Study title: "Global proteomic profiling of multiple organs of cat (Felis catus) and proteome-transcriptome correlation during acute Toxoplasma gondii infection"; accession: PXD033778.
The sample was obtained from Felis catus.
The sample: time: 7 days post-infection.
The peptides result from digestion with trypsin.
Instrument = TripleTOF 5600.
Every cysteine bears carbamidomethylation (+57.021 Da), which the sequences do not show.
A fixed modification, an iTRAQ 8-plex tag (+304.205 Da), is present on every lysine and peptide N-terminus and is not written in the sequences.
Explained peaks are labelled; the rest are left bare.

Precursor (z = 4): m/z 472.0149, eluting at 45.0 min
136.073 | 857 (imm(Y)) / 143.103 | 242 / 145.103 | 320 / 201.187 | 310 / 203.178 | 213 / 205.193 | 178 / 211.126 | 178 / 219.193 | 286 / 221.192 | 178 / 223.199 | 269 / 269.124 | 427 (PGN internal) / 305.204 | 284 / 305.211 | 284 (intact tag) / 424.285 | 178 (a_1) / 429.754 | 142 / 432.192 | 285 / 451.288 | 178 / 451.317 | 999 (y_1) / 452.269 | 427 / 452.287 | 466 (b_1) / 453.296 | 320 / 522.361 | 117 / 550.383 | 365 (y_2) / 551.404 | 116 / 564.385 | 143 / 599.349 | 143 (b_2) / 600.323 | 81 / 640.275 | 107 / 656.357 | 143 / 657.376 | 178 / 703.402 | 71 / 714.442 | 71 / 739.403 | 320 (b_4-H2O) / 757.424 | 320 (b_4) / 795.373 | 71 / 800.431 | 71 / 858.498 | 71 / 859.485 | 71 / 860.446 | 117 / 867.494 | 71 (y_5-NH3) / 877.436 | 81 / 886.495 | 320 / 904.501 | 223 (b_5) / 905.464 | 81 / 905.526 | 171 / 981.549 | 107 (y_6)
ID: FFGTFPGNYVK (99%)
Mods: only the fixed ones
Chemical formula: C78[13C]14H133N19[15N]2O21
Calculated monoisotopic mass: 1884.0395 Da
Precursor mass error: -4.8 ppm
Intensity explained: 45%
Bonds covered: 6 of 10
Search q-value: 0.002
Protein match: Sorbin and SH3 domain containing 2 (SORBS2, A0ABI7X4B2)
Location: 1492-1502
Organism: Felis catus
Observed mass: 1884.030 Da
Residues the ladder does not order: G3-T4, P6-Y9